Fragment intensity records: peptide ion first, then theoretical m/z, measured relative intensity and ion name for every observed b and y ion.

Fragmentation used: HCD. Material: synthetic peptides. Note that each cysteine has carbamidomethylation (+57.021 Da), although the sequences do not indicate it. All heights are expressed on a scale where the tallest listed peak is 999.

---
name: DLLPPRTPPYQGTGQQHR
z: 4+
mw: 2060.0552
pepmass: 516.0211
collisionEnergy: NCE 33
x: [175.119,229.118,312.178,313.162,342.202,363.686,392.196,440.236,456.226,541.610,568.295,573.961,586.284,611.655,625.316,634.810,668.356,726.364,763.385,783.386,811.911,860.437,911.444,1074.508,1171.560]
rel_int: [430,999,130,110,110,100,180,120,90,180,529,889,100,50,430,100,50,240,80,919,969,140,290,70,40]
ann: ["y1","b2","y2","y5²⁺","b3","y6²⁺","y7²⁺","y3","y8²⁺","y14³⁺","y4","y15³⁺","y10²⁺","y16³⁺","y5","y11²⁺","b12²⁺","y6","y13²⁺","y7","y14²⁺","y15²⁺","y8","y9","y10"]

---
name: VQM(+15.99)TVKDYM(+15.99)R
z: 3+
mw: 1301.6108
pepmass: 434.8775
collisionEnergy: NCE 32
x: [175.119,228.134,322.154,364.673,375.170,414.208,464.731,476.217,485.218,538.249,600.245,602.278,728.340,827.408,928.456]
rel_int: [599,466,100,500,100,300,333,67,666,733,999,400,833,266,300]
ann: ["y1","b2","y2","y5²⁺","b3","y6²⁺","y7²⁺","b4","y3","y8²⁺","y4","y9²⁺","y5","y6","y7"]

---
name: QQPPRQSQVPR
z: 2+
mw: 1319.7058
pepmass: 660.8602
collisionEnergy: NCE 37
x: [175.119,257.124,272.172,354.177,371.240,484.275,499.299,532.802,586.331,596.831,607.331,714.389,735.390,822.422,967.543,1049.549,1064.596,1146.601]
rel_int: [310,413,396,52,86,69,52,999,121,121,34,276,34,34,34,258,172,86]
ann: ["y1","b2","y2","b3","y3","y8²⁺","y4","y9²⁺","y5","y10²⁺","b5","y6","b6","b7","y8","b9","y9","b10"]

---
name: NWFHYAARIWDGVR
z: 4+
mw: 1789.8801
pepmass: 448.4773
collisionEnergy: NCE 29
x: [175.119,274.187,301.130,331.209,402.884,446.236,448.570,486.772,497.593,522.291,559.620,603.823,632.315,672.352,745.399,745.886]
rel_int: [110,10,50,340,30,60,490,270,380,689,30,999,60,280,40,70]
ann: ["y1","y2","b2","y3","y10³⁺","y4","y11³⁺","y8²⁺","y12³⁺","y9²⁺","y13³⁺","y10²⁺","y5","y11²⁺","y6","y12²⁺"]

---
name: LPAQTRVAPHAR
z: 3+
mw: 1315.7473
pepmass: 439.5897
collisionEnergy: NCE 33
x: [175.119,211.144,240.638,246.156,383.215,454.265,480.268,518.294,551.305,553.812,602.339,650.373]
rel_int: [70,20,20,10,20,50,90,240,30,779,999,30]
ann: ["y1","b2","y4²⁺","y2","y3","y8²⁺","y4","y9²⁺","y5","y10²⁺","y11²⁺","y6"]

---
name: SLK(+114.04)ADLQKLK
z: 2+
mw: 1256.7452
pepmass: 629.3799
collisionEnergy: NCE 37
x: [147.113,201.123,260.197,315.166,388.292,443.261,514.298,516.350,529.322,585.864,629.434,742.409,744.461,815.499,870.468,1057.636,1111.647]
rel_int: [370,180,330,30,310,569,110,130,300,60,250,60,390,999,50,400,30]
ann: ["y1","b2","y2","b5²⁺","y3","b3","b4","y4","y8²⁺","y9²⁺","y5","b6","y6","y7","b7","y8","b9"]

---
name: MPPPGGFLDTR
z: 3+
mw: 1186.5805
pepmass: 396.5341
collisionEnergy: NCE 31
x: [175.119,229.101,276.167,326.153,391.194,431.725,504.278,537.249,651.346,684.317,765.389,862.442]
rel_int: [225,84,324,324,999,56,619,661,42,422,56,70]
ann: ["y1","b2","y2","b3","y3","y8²⁺","y4","b6","y5","b7","y7","y8"]

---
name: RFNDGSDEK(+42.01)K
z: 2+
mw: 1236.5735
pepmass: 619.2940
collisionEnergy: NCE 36
x: [147.113,304.177,317.218,418.220,446.261,533.247,590.268,648.320,677.300,705.341,792.327,921.370,1081.480,1091.475]
rel_int: [400,20,599,30,120,749,60,20,80,150,999,789,20,250]
ann: ["y1","b2","y2","b3","y3","b4","b5","y5","b6","y6","b7","b8","y9","b9"]

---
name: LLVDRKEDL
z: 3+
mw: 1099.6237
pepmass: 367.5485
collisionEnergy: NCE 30
x: [132.102,227.175,247.129,330.687,388.201,437.735,485.272,494.277,504.266,660.367,775.394,874.463]
rel_int: [110,70,120,150,80,999,50,669,40,70,420,250]
ann: ["y1","b2","y2","y5²⁺","y6²⁺","y7²⁺","b8²⁺","y8²⁺","y4","y5","y6","y7"]